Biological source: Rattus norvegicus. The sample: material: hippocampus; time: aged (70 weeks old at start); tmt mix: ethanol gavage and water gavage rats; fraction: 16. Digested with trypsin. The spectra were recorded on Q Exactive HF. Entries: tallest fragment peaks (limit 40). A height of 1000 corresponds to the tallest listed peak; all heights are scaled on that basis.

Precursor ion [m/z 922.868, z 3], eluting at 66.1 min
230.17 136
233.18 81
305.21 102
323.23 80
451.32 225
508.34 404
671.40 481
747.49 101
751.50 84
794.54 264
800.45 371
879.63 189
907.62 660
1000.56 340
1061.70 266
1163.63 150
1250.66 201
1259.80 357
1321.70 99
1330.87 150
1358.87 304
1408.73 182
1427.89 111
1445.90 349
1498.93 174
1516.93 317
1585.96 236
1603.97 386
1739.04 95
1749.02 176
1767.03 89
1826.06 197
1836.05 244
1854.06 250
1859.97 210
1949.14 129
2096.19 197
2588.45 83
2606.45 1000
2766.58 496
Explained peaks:
- y(1), 451.32
- y(2), 508.34
- y(3), 671.40
- y(4), 800.45
- y(6), 1000.56
- y(7), 1163.63
- y(8), 1250.66
- y(9), 1321.70
- y(10), 1408.73
- y(15), 1859.97
- b(2), 794.54
- b(3), 907.62
- b(5), 1061.70
- b(7), 1259.80
- b(8), 1358.87
- b(9), 1445.90
- b(10), 1516.93
- b(11), 1603.97
- b(12), 1767.03
- b(13), 1854.06
- b(15), 2096.19
- b(9)-H2O, 1427.89
- b(10)-H2O, 1498.93
- b(11)-H2O, 1585.96
- b(12)-H2O, 1749.02
- b(13)-H2O, 1836.05
- b(14)-H2O, 1949.14
- a(3), 879.63
- a(8), 1330.87
- a(12), 1739.04
- a(13), 1826.06
- parent, 2766.58
- whole tag, 305.21
Sequence: (tmtpro)-GK(tmtpro)LPGPTVSASYSLEYGK(tmtpro) - 99%
Elemental formula: C108[13C]21H207N23[15N]6O36
Backbone bonds with an ion: 14 of 17
Neutral mass: 2765.582 Da